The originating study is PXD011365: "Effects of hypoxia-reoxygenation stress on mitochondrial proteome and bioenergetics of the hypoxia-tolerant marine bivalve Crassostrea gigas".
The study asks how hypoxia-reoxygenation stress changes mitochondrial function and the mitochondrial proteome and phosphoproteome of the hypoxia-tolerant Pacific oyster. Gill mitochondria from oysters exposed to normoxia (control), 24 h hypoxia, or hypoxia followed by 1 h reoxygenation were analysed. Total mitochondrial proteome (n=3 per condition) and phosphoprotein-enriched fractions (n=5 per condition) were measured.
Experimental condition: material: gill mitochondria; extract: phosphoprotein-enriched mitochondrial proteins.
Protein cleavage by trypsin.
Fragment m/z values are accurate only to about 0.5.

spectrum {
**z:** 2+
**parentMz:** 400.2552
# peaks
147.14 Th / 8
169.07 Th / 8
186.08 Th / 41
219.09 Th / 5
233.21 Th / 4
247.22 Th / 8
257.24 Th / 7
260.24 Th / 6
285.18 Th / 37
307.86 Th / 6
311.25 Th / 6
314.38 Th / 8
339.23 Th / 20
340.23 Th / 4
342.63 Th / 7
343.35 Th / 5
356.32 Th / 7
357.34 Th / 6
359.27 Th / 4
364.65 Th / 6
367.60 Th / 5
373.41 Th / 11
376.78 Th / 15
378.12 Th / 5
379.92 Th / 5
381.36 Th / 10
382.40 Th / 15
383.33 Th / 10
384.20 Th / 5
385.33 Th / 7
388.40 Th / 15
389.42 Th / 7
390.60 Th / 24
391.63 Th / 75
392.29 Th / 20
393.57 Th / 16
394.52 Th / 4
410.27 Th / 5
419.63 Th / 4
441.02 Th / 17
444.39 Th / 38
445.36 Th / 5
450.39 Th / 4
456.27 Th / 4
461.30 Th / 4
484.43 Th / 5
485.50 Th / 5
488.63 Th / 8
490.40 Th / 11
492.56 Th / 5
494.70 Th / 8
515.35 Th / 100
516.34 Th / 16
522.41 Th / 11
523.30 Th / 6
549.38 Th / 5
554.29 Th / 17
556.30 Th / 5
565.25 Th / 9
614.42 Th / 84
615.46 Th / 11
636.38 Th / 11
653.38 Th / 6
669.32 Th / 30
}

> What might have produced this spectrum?
ANVAALLK, probability 0.99

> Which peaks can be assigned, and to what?
147.14: y1; 169.07: b2-NH3; 186.08: b2; 257.24: a3; 260.24: y2; 285.18: b3; 339.23: b4-NH3; 373.41: y3; 391.63: parent-H2O²⁺; 410.27: b5-NH3; 444.39: y4; 445.36: y4+i; 515.35: y5; 516.34: y5+i; 522.41: b6-H2O; 614.42: y6; 615.46: y6+i; 636.38: b7-NH3; 653.38: b7